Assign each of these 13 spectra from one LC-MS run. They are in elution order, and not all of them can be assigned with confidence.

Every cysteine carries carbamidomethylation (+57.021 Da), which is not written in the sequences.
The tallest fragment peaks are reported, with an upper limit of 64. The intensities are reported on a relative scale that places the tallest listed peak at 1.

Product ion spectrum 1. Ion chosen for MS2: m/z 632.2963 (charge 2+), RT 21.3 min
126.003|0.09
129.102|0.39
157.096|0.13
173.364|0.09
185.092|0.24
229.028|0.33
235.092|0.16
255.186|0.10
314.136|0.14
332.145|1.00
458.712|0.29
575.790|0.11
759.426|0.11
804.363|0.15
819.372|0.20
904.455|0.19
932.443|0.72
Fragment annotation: 235.092 is y2+ +SE, 332.145 is y3+ +P, 819.372 is b7+, 932.443 is b8+ +I, 314.136 is y3-H2O+, 904.455 is a8+, 157.096 is PS-CO internal, 185.092 is PS internal
Call: KSACKEDIPSE (90%)
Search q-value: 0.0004 | Protein: Astrocytic phosphoprotein PEA-15 (PEA15, Q15121)

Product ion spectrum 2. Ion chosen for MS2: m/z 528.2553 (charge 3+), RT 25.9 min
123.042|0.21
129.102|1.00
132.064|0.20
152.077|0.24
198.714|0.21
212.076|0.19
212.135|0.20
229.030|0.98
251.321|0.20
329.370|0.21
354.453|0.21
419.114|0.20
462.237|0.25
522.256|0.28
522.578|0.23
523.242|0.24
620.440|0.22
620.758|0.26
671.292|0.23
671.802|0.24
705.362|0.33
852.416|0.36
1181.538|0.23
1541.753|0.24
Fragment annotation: 705.362 is y6+, 852.416 is y7+ +F, 462.237 is y8++ +A, 1181.538 is y10+ +EE, 671.292 is y11++ +C, 522.256 is p-H2O+++, 522.578 is p-NH3+++
Call: KICEEAFARSKDE (90%)
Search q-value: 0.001 | Protein: 2-oxoglutarate dehydrogenase complex component E1 (OGDH, Q02218)

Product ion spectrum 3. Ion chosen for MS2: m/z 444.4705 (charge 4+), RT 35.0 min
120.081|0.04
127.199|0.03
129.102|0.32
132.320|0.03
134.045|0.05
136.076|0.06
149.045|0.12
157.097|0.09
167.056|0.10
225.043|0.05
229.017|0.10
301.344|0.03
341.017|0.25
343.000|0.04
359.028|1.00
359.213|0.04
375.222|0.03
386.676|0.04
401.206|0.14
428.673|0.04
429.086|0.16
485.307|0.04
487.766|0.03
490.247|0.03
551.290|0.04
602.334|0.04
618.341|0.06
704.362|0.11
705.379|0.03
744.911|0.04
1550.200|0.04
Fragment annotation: 134.045 is y1+ +D, 375.222 is y3+ +LK, 490.247 is y4+ +D, 618.341 is y5+ +K, 359.213 is y6++ +V
Call: KHESQM[+15.9949]DSVVKDLKD (90%)
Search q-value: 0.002 | Protein: Receptor expression-enhancing protein 5 (REEP5, Q00765)

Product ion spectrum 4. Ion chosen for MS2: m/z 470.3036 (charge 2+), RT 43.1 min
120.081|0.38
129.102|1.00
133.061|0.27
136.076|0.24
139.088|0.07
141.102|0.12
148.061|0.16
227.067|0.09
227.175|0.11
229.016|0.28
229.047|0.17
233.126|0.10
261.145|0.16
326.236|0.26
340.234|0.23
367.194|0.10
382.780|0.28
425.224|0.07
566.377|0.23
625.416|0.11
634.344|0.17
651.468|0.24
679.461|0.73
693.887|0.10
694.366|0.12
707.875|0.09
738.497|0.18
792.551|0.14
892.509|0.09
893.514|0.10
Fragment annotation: 148.061 is y1+ +E, 261.145 is y2+ +L, 566.377 is b5+, 679.461 is b6+ +L, 340.234 is b6++, 792.551 is b7+ +L, 651.468 is a6+
Call: KRAPLLLE (45%); or KRLPALLE (30%); or other (25%)

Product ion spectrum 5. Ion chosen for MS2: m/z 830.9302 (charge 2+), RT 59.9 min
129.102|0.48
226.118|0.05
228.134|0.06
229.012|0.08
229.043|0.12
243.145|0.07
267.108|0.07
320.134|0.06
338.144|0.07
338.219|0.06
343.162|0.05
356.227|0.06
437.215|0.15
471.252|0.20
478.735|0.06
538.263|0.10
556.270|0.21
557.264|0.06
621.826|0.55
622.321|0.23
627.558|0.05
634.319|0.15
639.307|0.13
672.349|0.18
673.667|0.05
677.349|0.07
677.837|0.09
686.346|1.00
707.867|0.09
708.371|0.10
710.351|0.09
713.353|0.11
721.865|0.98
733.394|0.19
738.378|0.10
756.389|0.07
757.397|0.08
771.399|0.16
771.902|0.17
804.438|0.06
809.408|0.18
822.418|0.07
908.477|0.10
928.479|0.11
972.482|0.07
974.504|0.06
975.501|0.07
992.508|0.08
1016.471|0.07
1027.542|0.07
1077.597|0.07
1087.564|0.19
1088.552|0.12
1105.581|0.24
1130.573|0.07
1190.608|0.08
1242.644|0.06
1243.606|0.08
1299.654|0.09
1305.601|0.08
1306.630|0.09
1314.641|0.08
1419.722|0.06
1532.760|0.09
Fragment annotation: 556.270 is y5+, 756.389 is y7+ +SI, 928.479 is y9+ +AT, 1027.542 is y10+ +V, 1190.608 is y11+ +Y, 1532.760 is y14+ +NLD, 243.145 is b2+ +KN, 356.227 is b3+ +L, 471.252 is b4+ +D, 634.319 is b5+ +Y, 733.394 is b6+ +V, 804.438 is b7+ +A, 992.508 is b9+ +TS, 1105.581 is b10+ +I, 1242.644 is b11+ +H, 621.826 is b11++, 686.346 is b12++ +E, 721.865 is b13++ +A, 771.399 is b14++ +V, 538.263 is y5-H2O+, 738.378 is y7-H2O+, 226.118 is b2-NH3+, 338.219 is b3-H2O+, 974.504 is b9-H2O+, 1087.564 is b10-H2O+, 1088.552 is b10-NH3+, 677.349 is b12-H2O++, 677.837 is b12-NH3++, 713.353 is b13-NH3++, 1077.597 is a10+, 822.418 is p-NH3++, 228.134 is NL internal, 267.108 is HE internal, 320.134 is HEA-H2O internal, 338.144 is HEA internal, 343.162 is NLD internal, 437.215 is HEAV internal, 771.902 is b14++ 13C, 975.501 is b9-H2O+ 13C
Call: KNLDYVATSIHEAVT (99%)
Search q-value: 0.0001 | Protein: Aspartate aminotransferase, cytoplasmic (GOT1, P17174)

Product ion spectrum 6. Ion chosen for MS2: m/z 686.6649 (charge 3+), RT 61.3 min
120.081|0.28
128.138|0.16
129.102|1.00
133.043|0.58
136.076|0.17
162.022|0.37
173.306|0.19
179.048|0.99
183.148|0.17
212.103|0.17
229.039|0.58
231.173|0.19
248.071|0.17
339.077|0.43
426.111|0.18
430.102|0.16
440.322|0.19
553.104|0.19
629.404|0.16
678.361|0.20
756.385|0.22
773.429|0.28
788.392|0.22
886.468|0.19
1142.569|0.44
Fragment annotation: 179.048 is y1+ +C, 339.077 is y2+ +C, 426.111 is y3+ +S, 440.322 is b4+, 773.429 is b13++, 133.043 is imm C(cam)
Call: KVLVVDQLSM[+15.9949]RM[+15.9949]LSSCC (90%)
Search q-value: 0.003 | Protein: Syntaxin-binding protein 1 (STXBP1, P61764)

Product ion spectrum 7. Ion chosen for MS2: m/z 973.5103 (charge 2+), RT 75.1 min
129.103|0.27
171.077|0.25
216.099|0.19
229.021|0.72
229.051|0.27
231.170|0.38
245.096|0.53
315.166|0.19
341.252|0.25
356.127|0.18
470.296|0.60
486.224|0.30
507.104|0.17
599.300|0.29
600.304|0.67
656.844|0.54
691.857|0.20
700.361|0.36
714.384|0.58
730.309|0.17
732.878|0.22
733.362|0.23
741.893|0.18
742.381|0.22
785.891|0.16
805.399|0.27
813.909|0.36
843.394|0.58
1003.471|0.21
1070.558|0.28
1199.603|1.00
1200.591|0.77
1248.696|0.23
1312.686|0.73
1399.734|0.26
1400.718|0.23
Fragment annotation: 231.170 is y2+ +VL, 341.252 is b3+ +KVL, 470.296 is b4+ +E, 714.384 is b6+ +PM[+15.9949], 1070.558 is b10+, 1199.603 is b11+ +E, 600.304 is b11++, 1312.686 is b12+ +I, 656.844 is b12++, 1399.734 is b13+ +S, 700.361 is b13++, 691.857 is b13-NH3++, 742.381 is b14-NH3++, 785.891 is b15-NH3++, 813.909 is b16-H2O++, 216.099 is SGA internal, 245.096 is PM[+15.9949] internal, 315.166 is SGAV internal, 599.300 is PSTAEI internal
Call: KVLEPM[+15.9949]PSTAEISTSGAVL (90%)
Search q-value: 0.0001 | Protein: Contactin-1 (CNTN1, Q12860)

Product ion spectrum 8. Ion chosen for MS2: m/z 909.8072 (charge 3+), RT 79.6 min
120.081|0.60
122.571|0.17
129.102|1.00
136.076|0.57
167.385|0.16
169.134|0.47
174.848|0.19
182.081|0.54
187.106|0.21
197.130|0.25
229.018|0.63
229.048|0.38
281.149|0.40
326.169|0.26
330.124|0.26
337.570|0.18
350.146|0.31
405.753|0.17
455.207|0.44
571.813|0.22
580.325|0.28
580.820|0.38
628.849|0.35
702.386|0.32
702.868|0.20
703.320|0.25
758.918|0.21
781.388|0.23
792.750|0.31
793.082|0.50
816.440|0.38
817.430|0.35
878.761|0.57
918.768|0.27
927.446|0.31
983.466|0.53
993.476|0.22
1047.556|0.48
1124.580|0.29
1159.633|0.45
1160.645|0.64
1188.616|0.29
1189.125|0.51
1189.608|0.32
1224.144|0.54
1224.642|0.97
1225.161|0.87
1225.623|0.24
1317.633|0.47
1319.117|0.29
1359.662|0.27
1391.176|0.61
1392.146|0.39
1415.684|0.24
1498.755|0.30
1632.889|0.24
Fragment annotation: 182.081 is y1+ +Y, 281.149 is y2+ +V, 983.466 is y9+, 1159.633 is b11+, 580.325 is b11++, 628.849 is b12++ +P, 702.386 is b13++ +F, 758.918 is b14++ +L, 816.440 is b15++ +D, 1047.556 is b19++, 1188.616 is b22++ +PNA, 1224.144 is b23++ +A, 571.813 is b11-NH3++, 326.169 is DIP internal, 350.146 is PHD internal, 120.081 is imm F, 136.076 is imm Y, 1160.645 is b11+ 13C, 1189.125 is b22++ 13C, 1224.642 is b23++ 13C
Call: KTISRIGSTTNPFLDIPHDPNAAVY (90%)
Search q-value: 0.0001 | Protein: PH and SEC7 domain-containing protein 3 (PSD3, Q9NYI0)

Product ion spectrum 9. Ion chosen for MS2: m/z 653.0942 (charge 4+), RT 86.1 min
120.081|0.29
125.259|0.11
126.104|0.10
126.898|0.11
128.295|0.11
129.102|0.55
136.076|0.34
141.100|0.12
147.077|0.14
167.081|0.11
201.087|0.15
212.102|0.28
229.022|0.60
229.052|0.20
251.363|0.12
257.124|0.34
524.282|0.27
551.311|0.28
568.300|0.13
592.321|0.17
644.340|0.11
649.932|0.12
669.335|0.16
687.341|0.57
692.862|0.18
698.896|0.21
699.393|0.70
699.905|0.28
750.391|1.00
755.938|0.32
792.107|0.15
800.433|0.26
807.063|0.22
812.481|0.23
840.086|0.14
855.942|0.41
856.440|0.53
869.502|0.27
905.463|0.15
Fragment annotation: 257.124 is y2+ +HT, 524.282 is y5+ +GPL, 687.341 is y6+ +Y, 800.433 is y7+ +L, 551.311 is b10++, 750.391 is b13++ +PWD, 855.942 is b15++ +PN, 905.463 is b16++ +V, 669.335 is y6-H2O+, 644.340 is PNVLYG internal, 136.076 is imm Y, 856.440 is b15++ 13C
Call: KAYAQIRVGNPWDPNVLYGPLHT (90%)
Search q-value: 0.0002 | Protein: Alpha-aminoadipic semialdehyde dehydrogenase (ALDH7A1, P49419)

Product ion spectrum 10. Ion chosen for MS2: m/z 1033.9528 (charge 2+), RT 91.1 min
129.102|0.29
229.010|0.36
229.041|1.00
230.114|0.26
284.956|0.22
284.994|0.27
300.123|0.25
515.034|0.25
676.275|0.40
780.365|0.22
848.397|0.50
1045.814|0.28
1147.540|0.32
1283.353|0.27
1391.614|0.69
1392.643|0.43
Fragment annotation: 676.275 is y6+, 848.397 is b7+, 1147.540 is b9+ +WL, 1391.614 is b11+ +ED, 230.114 is y2-H2O+
Call: KICDPYAWLEDPDSEQT (60%); or other (40%)

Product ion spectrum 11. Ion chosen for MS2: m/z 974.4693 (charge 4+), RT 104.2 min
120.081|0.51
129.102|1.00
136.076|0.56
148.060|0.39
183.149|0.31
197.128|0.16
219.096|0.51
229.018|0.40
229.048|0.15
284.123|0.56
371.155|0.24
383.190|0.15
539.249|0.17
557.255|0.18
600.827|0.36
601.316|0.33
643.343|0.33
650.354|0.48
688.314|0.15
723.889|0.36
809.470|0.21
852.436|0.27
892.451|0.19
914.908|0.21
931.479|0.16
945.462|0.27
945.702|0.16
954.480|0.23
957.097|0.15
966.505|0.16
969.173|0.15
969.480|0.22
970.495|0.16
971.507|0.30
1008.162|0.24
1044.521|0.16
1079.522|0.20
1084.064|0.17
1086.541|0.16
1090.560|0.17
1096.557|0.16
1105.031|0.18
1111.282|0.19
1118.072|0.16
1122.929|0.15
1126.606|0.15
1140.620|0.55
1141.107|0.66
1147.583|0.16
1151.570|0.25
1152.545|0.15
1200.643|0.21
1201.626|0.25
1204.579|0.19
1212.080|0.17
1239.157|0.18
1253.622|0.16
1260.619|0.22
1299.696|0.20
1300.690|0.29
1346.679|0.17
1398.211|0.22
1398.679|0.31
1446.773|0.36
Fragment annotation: 148.060 is y1+ +E, 219.096 is y2+ +A, 688.314 is y7+, 809.470 is b7+, 1200.643 is b10+ +IYD, 600.827 is b10++, 1299.696 is b11+ +V, 650.354 is b11++, 1446.773 is b12+ +F, 723.889 is b12++, 945.462 is b16++, 1147.583 is b19++ +KEF, 1260.619 is b21-NH3++, 284.123 is PDA internal, 371.155 is SPAD internal, 383.190 is PADV internal, 120.081 is imm F, 136.076 is imm Y, 1300.690 is b11+ 13C
Call: KHGYPLIIYDVFPDACKEFQDAGEQVVSSPADVAE (90%)
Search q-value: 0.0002 | Protein: 3-hydroxyisobutyrate dehydrogenase, mitochondrial (HIBADH, P31937)

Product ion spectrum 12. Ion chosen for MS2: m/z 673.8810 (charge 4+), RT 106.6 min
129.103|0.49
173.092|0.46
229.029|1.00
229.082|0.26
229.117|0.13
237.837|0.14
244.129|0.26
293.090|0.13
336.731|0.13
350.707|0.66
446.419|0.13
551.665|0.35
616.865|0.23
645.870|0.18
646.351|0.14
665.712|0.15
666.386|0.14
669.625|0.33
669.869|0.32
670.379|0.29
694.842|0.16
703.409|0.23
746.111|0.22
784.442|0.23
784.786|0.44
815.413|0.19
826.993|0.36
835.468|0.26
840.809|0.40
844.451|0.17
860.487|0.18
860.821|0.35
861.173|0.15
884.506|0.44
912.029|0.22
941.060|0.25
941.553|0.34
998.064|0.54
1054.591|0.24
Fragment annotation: 173.092 is y2+ +PG, 350.707 is y7++, 826.993 is y15++, 551.665 is y15+++, 884.506 is y16++ +D, 998.064 is y18++ +NI, 665.712 is y18+++, 703.409 is y19+++ +L, 746.111 is y20+++ +K, 616.865 is y22++++ +LD, 860.487 is y23+++ +D, 229.082 is b2+ +[+42.0106]-AD, 840.809 is b22+++, 669.625 is p-NH3++++, 229.117 is DL internal, 244.129 is DK internal, 860.821 is y23+++ 13C
Call: [+42.0106]-ADLDKLNIDSIIQRLLEVRGSKPG (90%)
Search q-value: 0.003 | Protein: Serine/threonine-protein phosphatase PP1-gamma catalytic subunit (PPP1CC, P36873)

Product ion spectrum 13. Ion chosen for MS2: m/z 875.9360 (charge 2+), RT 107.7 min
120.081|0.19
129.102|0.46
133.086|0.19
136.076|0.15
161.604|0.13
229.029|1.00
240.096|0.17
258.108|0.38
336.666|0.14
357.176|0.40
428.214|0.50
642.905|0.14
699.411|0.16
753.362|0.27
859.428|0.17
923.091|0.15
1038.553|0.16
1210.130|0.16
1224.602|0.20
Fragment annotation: 753.362 is y6+, 1224.602 is y11+, 258.108 is b3+ +[+42.0106]-ASG, 357.176 is b4+ +V, 428.214 is b5+ +A, 240.096 is b3-H2O+, 120.081 is imm F
Call: [+42.0106]-ASGVAVSDGVIKVFNDM (90%)
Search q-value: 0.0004 | Protein: Cofilin-1 (CFL1, P23528)

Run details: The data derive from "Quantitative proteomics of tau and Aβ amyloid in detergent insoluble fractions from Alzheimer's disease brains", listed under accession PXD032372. Sample species: Homo sapiens. Sample details: material: frontal cortex; clinical group: Alzheimer's disease. Enzyme used for proteolysis: Lys-N. Mass spectrometer Orbitrap Eclipse, fragmentation HCD.